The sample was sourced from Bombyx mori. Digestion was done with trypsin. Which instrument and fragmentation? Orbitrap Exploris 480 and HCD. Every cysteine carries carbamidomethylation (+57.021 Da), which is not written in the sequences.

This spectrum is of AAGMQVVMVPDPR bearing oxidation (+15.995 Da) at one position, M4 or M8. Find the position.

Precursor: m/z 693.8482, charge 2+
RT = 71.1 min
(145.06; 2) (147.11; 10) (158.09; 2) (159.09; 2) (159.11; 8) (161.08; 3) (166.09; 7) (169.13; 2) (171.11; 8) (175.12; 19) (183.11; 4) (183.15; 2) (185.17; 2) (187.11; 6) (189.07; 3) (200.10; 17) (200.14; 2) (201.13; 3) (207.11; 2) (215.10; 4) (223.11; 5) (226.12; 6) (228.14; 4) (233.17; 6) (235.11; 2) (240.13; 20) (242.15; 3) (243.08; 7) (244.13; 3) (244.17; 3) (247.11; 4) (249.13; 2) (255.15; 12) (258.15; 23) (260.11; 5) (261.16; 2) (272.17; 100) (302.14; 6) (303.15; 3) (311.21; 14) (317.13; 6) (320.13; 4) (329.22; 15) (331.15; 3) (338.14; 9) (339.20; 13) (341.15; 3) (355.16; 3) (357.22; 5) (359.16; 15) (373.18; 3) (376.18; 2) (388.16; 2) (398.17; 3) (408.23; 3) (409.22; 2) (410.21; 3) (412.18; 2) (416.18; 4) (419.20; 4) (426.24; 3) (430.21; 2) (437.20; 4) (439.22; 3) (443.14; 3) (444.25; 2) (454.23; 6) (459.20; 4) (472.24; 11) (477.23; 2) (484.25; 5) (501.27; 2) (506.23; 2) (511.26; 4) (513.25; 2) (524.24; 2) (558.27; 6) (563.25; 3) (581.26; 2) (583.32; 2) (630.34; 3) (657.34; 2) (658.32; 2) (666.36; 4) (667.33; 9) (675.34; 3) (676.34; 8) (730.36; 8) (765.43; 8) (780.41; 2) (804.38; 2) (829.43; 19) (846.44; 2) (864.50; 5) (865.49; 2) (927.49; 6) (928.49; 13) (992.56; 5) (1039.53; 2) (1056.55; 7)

Putting the modification on M8 matches y6 at 730.36, y7 at 829.43 and y8 at 928.49; putting it on M4 does not. The modification lies on M8, hence AAGMQVVM[Oxidation]VPDPR.

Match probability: 99%
Peak assignments: 272.17 (y2) | 175.12 (y1) | 829.43 (y7) | 200.10 (b3) | 928.49 (y8) | 255.15 (y2-NH3) | 730.36 (y6) | 765.43 (y7-CH4SO) | 1056.55 (y9) | 317.13 (internal GMQ) | 558.27 (b6) | 864.50 (y8-CH4SO) | 992.56 (y9-CH4SO) | 484.25 (y4) | 260.11 (internal AGM) | 459.20 (b5) | 331.15 (b4) | 303.15 (a4) | 158.09 (y1-NH3) | 657.34 (b7) | 583.32 (y5) | 804.38 (b8) | 1039.53 (y9-NH3) | 388.16 (internal AGMQ)